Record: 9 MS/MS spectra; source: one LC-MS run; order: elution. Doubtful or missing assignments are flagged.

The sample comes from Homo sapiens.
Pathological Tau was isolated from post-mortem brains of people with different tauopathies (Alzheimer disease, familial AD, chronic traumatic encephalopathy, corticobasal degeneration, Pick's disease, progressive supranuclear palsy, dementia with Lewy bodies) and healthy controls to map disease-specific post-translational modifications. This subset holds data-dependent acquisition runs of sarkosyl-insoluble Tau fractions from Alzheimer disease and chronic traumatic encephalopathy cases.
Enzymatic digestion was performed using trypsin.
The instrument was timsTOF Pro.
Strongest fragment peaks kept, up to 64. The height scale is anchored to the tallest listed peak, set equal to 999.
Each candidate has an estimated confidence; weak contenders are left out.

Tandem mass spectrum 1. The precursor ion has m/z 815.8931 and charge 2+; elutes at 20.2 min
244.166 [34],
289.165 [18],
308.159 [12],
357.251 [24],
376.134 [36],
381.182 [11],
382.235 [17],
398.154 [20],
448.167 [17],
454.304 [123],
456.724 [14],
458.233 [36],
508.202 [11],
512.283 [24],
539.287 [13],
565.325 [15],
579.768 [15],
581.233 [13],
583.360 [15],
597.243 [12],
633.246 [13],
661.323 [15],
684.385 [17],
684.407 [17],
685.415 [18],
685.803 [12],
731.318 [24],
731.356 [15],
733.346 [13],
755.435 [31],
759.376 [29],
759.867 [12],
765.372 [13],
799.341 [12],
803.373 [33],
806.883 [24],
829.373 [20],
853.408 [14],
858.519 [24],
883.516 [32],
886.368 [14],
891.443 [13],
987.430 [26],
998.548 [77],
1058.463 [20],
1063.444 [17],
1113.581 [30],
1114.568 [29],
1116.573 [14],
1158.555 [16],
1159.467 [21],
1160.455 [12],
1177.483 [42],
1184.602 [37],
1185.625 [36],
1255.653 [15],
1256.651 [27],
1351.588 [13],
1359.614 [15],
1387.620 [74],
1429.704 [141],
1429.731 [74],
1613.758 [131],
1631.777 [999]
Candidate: NSC(pam)AADDKATEPLPK
Est. probability: 99%
PTMs: propionamide on C3
Calculated monoisotopic mass: 1629.7668 Da
Precursor mass error: +2.9 ppm
Identified fragments:
244.166 → y_2
357.251 → y_3
376.134 → b_3
454.304 → y_4
685.803 → b_13-NH3(2+)
755.435 → y_7
806.883 → precursor-H2O(2+)
998.548 → y_9
1113.581 → y_10
1159.467 → b_11-H2O
1160.455 → b_11-NH3
1177.483 → b_11
1255.653 → y_12
1387.620 → b_13
1429.704 → y_13

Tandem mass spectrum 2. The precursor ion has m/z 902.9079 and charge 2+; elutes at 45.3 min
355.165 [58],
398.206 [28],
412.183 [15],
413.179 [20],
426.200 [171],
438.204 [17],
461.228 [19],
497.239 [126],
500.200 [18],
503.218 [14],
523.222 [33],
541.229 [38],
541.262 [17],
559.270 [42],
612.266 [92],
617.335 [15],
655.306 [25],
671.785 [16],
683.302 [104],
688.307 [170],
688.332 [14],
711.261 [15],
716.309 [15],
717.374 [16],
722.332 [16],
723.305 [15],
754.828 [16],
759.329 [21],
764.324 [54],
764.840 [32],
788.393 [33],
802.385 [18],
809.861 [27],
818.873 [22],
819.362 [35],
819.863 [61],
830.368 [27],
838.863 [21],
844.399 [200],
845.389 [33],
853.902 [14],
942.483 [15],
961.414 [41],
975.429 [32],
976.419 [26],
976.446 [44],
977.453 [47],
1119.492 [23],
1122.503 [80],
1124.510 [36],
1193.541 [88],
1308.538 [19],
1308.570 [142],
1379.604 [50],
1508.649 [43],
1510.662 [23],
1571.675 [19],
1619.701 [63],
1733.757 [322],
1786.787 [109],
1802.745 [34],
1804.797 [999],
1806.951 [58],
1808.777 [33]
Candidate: APQEADAFMGVESGHMK
Est. probability: 99%
PTMs: none
Calculated monoisotopic mass: 1803.7920 Da
Precursor mass error: +5.1 ppm
Identified fragments:
398.206 → a_4
426.200 → b_4
497.239 → b_5
541.229 → internal PQEAD
541.262 → y_5-H2O
559.270 → y_5
612.266 → b_6
655.306 → a_7
683.302 → b_7
688.307 → y_6
754.828 → y_14(2+)
764.324 → b_15(2+)
809.861 → y_15-H2O(2+)
818.873 → y_15(2+)
830.368 → b_8
844.399 → y_8
961.414 → b_9
975.429 → y_9
1122.503 → y_10
1193.541 → y_11
1308.570 → y_12
1379.604 → y_13
1508.649 → y_14
1619.701 → y_15-NH3
1733.757 → y_16
1804.797 → precursor

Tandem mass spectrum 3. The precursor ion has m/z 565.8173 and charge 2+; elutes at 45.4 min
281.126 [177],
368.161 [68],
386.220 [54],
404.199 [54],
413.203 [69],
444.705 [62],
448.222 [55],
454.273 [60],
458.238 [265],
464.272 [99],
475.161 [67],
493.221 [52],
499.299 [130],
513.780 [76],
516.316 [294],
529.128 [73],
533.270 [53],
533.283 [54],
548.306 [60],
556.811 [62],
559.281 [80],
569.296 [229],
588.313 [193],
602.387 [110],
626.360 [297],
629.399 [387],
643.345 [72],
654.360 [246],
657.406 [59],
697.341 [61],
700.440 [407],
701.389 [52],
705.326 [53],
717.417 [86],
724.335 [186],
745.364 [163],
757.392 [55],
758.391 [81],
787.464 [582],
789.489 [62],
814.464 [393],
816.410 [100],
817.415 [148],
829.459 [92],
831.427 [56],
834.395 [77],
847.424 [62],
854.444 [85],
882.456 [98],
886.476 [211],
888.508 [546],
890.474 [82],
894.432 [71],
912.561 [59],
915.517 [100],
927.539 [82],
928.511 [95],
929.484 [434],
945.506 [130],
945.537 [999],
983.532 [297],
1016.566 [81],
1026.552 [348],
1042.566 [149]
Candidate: NAGTSALEVLR
Est. probability: 99%
PTMs: none
Calculated monoisotopic mass: 1129.6091 Da
Precursor mass error: +9.6 ppm
Identified fragments:
464.272 → y_9-H2O(2+)
516.316 → y_4
556.811 → precursor-H2O(2+)
629.399 → y_5
700.440 → y_6
787.464 → y_7
888.508 → y_8
927.539 → y_9-H2O
928.511 → y_9-NH3
945.537 → y_9
1016.566 → y_10

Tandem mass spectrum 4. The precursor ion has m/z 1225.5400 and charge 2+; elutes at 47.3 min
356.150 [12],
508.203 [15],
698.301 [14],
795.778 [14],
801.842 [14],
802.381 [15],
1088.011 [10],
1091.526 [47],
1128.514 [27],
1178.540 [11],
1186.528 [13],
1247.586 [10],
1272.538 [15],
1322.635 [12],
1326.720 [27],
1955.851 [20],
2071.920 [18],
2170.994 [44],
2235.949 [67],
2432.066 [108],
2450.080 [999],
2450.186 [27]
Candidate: TLSQSSESGTLSSGPPGHTMEVSC(pam)
Est. probability: 90%
PTMs: propionamide on C24
Calculated monoisotopic mass: 2449.0737 Da
Precursor mass error: -3.4 ppm
Identified fragments:
508.203 → y_4
1091.526 → b_11
1178.540 → b_12
1247.586 → b_13-H2O
1272.538 → y_12
2071.920 → b_21
2170.994 → b_22
2235.949 → y_22
2450.080 → precursor

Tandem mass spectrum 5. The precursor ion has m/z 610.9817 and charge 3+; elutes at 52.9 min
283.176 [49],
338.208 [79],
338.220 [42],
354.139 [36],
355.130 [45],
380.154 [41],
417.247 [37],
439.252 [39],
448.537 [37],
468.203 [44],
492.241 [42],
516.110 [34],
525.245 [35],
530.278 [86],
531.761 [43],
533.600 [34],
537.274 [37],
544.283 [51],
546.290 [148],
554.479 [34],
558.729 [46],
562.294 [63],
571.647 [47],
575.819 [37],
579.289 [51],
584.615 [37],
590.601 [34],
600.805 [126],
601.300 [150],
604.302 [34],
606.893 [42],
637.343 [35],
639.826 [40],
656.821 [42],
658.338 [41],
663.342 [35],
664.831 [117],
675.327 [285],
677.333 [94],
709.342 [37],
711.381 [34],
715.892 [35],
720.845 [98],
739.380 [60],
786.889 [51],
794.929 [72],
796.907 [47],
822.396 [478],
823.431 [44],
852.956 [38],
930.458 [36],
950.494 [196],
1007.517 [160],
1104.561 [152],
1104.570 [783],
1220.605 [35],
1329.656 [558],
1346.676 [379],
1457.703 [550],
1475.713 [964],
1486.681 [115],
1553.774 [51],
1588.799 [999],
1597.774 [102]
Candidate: ELLEQNPGKFEELER
Est. probability: 99%
PTMs: none
Calculated monoisotopic mass: 1829.9159 Da
Precursor mass error: +4.0 ppm
Identified fragments:
283.176 → internal PGK
338.208 → b_3-H2O
417.247 → y_3
546.290 → y_4
600.805 → y_10-H2O(2+)
601.300 → y_10-NH3(2+)
664.831 → y_11-H2O(2+)
675.327 → y_5
822.396 → y_6
950.494 → y_7
1007.517 → y_8
1104.570 → y_9
1329.656 → y_11-NH3
1346.676 → y_11
1457.703 → y_12-H2O
1475.713 → y_12
1588.799 → y_13

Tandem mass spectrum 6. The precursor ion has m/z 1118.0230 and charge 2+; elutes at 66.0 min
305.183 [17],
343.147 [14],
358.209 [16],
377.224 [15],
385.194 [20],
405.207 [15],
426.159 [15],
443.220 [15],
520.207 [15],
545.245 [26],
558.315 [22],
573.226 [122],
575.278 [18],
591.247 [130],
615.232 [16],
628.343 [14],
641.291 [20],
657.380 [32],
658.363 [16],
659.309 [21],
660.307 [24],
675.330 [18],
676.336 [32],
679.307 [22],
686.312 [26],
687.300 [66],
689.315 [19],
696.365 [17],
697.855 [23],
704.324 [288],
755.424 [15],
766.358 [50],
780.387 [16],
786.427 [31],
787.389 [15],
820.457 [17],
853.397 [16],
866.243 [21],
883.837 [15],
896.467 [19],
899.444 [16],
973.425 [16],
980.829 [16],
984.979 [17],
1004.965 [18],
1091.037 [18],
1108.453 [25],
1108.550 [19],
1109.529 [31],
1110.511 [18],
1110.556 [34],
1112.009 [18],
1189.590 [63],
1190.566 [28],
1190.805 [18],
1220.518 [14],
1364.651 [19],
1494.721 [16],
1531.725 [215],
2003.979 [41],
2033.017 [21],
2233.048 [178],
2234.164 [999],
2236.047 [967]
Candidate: EEFNALPAC(pam)PIQATC(pam)EAASK
Est. probability: 90%
PTMs: propionamide on C9 and propionamide on C15
Calculated monoisotopic mass: 2234.0348 Da
Precursor mass error: -1.5 ppm
Identified fragments:
305.183 → y_3
358.209 → y_4-H2O
520.207 → b_4
573.226 → b_5-H2O
591.247 → b_5
676.336 → a_6
679.307 → y_6
686.312 → b_6-H2O
687.300 → b_6-NH3
704.324 → b_6
766.358 → y_14(2+)
1109.529 → precursor-NH3(2+)
1189.590 → y_11
1531.725 → y_14

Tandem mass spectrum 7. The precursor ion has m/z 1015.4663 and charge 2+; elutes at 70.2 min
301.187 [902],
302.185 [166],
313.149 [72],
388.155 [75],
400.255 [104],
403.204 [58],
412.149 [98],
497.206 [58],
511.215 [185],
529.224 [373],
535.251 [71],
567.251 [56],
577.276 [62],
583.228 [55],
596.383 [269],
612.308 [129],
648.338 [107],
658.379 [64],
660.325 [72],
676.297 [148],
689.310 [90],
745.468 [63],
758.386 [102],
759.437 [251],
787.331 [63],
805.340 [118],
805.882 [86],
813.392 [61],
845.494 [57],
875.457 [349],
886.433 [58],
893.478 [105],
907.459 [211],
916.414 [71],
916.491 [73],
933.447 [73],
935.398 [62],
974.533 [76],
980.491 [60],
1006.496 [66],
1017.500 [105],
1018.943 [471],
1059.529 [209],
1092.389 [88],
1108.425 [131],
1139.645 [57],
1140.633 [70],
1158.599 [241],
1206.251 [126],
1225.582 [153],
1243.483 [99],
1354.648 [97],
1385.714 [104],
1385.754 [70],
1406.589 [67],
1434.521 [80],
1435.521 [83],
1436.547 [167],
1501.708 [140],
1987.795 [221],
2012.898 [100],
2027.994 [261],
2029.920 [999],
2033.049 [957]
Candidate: EAGDGVFEC(pam)EYYPVVPGK
Est. probability: 90%
PTMs: propionamide on C9
Calculated monoisotopic mass: 2028.9139 Da
Precursor mass error: +2.0 ppm
Identified fragments:
301.187 → y_3
400.255 → y_4
412.149 → b_5-H2O
511.215 → b_6-H2O
529.224 → b_6
596.383 → y_6
676.297 → b_7
759.437 → y_7
787.331 → b_8-H2O
805.340 → b_8
1108.425 → b_10
1225.582 → y_10
1354.648 → y_11
1501.708 → y_12
2029.920 → precursor

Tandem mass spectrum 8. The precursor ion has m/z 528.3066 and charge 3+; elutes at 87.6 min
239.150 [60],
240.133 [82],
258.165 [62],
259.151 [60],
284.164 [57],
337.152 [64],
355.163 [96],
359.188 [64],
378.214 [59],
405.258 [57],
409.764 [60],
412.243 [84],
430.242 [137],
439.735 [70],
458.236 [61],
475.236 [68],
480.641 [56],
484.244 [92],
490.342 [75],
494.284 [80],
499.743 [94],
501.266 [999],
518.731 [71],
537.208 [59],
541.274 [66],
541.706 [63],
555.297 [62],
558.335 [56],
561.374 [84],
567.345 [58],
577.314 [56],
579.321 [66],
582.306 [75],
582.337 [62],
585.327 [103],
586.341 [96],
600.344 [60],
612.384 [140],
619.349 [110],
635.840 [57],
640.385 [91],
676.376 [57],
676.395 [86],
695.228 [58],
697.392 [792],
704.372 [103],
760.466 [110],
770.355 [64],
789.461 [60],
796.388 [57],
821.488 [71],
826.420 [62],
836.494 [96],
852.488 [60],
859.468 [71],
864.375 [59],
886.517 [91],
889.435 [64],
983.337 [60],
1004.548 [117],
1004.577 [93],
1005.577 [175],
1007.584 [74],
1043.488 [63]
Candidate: VFGFKPPIPVPEQK
Est. probability: 90%
PTMs: none
Calculated monoisotopic mass: 1581.8919 Da
Precursor mass error: +3.8 ppm
Identified fragments:
337.152 → internal PEQ-H2O
355.163 → internal PEQ
378.214 → b_7-H2O(2+)
430.242 → internal GFKP
484.244 → y_4-NH3
494.284 → y_9-NH3(2+)
501.266 → y_4
558.335 → y_10-NH3(2+)
579.321 → b_5
600.344 → y_5
640.385 → y_11(2+)
676.376 → b_6
697.392 → y_6
886.517 → b_8
1004.577 → y_9

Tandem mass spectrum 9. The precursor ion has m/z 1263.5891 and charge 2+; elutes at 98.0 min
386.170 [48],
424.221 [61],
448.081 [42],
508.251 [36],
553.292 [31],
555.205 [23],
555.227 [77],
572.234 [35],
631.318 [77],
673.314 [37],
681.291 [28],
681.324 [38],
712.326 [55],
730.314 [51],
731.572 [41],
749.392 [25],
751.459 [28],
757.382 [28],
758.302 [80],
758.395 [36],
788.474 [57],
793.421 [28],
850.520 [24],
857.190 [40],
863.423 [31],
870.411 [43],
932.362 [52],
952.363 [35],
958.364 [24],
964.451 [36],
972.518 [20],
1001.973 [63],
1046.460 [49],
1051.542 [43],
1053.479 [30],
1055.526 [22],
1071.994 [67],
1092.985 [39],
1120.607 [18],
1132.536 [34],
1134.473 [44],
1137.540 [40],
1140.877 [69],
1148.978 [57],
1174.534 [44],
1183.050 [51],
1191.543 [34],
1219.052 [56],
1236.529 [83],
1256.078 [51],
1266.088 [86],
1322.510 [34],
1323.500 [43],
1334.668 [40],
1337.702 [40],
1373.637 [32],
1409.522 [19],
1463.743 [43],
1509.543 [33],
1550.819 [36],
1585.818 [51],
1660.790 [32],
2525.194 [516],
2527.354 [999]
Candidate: (ac)-TGNAGEWC(pam)LM(ox)ESDPGVFTELIK
Est. probability: 60%
Alternatives: other - 40%
Identified fragments:
386.170 → b_4
555.205 → b_6-NH3
572.234 → b_6
932.362 → b_8
1183.050 → y_21-H2O(2+)